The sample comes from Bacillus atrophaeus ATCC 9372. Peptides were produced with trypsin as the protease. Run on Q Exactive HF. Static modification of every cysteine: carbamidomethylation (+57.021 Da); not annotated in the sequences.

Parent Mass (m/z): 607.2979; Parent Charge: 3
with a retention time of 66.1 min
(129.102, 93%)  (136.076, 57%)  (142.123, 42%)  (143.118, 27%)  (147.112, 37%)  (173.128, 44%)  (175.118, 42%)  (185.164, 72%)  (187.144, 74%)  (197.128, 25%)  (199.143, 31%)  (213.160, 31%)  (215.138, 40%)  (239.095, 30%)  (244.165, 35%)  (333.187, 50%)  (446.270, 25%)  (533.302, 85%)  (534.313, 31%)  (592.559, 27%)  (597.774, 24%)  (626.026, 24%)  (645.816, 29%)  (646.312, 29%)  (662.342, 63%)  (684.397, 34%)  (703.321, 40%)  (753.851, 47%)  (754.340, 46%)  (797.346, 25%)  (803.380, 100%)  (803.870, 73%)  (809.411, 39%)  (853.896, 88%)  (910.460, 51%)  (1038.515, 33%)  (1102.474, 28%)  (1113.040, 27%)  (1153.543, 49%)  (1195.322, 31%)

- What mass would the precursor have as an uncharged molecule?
  The calculation (m/z − 1.00728) × 3 returns 1818.872 Da.

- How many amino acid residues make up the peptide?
  It contains 16 residues.

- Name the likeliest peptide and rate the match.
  {"ITVTDHDQTFESIGTR": "near certain, 99%"}

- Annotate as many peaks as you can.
  175.118	y1
333.187	y3
446.270	y4
533.302	y5
662.342	y6
809.411	y7
910.460	y8
1038.515	y9
1153.543	y10
703.321	y12 2+
753.851	y13 2+
803.380	y14 2+
853.896	y15 2+
215.138	b2
197.128	b2-H2O
187.144	a2

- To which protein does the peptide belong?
  5-deoxy-glucuronate isomerase (iolB, A0ABN3ZF86), residues 64 to 79.

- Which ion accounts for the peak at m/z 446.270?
  The signal at m/z 446.270 corresponds to y4, namely the last 4 residues (IGTR), charge 1+.